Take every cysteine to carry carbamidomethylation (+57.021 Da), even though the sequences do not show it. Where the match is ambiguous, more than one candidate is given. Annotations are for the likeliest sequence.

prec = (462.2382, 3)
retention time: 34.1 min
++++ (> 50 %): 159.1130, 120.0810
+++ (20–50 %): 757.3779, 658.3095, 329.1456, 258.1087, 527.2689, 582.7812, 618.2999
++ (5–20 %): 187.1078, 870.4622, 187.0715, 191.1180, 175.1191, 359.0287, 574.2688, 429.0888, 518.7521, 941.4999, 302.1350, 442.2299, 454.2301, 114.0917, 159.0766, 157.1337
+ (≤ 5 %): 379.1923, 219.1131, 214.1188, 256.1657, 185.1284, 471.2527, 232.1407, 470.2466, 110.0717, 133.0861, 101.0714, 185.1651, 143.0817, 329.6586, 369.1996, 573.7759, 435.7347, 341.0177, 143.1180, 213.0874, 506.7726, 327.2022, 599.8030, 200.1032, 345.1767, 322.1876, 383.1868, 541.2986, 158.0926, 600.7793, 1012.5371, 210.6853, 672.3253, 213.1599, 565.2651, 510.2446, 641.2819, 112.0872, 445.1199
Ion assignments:
175.1191 → y1
232.1407 → y2
369.1996 → y3
470.2466 → y4
527.2689 → y5
658.3095 → y6
329.6586 → y6^2
757.3779 → y7
379.1923 → y7^2
870.4622 → y8
435.7347 → y8^2
941.4999 → y9
471.2527 → y9^2
1012.5371 → y10
506.7726 → y10^2
599.8030 → y12^2
187.1078 → b2
302.1350 → b3
158.0926 → y1-17
510.2446 → y5-17
641.2819 → y6-17
159.1130 → a2
143.0817 → int AA
157.1337 → int AI-28
159.0766 → int GT
185.1284 → int AI
185.1651 → int IV-28
187.0715 → int DA
213.1599 → int IV
214.1188 → int AAA
256.1657 → int AAI
258.1087 → int DAA
327.2022 → int AAAI
329.1456 → int DAAA
110.0717 → H immonium
112.0872 → R-17 immonium
Candidates, best first:
1. SVDAAAIVMGTHGR [almost certain, 99%]
Modifications: none; Calculated monoisotopic mass: 1383.6929 Da; Intensity explained: 66%; Precursor neutral mass: 1383.693 Da; Stretches of unproven order: S1-V2

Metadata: The sample was prepared from Cupriavidus necator H16. Experimental condition: strain: H16 (DSM 428); genome: GCA_000009285.2; material: whole cells; setting: chemostat steady state; medium: minimal medium, ammonium limitation (fructose carbon source); dilution rate: 0.25 per hour. Proteolysis: trypsin. For these measurements the instrument was Q Exactive HF and fragmentation was done by HCD.